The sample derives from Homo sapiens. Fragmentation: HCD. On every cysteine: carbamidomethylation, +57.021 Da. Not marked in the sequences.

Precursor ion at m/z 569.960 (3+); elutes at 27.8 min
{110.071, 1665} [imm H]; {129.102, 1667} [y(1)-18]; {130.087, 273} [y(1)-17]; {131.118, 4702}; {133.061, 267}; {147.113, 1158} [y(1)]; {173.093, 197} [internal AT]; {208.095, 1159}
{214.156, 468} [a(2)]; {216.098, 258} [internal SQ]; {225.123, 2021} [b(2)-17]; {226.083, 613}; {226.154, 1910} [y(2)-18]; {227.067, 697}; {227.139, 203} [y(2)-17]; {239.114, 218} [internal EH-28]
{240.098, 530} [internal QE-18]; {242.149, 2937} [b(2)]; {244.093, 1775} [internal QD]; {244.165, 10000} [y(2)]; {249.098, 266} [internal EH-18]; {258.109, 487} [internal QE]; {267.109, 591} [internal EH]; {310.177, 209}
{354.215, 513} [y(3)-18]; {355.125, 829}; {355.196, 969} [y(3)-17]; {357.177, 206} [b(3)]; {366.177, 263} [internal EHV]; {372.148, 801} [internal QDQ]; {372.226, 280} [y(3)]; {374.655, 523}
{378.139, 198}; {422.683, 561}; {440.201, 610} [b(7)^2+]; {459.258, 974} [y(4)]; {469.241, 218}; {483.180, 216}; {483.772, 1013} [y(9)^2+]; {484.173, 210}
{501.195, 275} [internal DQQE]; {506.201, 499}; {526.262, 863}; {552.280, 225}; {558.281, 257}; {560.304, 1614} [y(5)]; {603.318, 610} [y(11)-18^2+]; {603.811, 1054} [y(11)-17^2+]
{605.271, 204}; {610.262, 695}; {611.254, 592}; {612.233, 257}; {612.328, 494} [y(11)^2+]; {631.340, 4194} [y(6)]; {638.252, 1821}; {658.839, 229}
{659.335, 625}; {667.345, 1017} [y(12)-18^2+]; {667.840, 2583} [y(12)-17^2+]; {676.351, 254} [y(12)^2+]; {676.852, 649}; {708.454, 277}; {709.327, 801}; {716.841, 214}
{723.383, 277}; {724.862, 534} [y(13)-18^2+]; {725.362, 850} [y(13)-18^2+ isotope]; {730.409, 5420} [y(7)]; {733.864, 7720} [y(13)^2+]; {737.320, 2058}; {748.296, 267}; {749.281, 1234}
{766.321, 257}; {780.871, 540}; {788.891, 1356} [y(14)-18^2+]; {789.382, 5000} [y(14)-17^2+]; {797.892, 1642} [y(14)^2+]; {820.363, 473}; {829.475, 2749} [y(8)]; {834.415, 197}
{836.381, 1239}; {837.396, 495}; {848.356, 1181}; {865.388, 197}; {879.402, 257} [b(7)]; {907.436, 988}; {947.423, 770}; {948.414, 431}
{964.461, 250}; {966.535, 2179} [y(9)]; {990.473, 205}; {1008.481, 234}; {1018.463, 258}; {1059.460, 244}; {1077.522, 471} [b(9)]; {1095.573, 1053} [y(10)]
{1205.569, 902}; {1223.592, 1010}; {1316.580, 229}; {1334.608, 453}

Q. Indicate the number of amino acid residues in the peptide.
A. A total of 15 residues.

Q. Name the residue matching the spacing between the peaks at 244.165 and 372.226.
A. The spacing comes out at 128.061. That corresponds to glutamine (Q), residue mass 128.059.

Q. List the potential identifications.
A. LQDQQEHVVATSQPK (99%)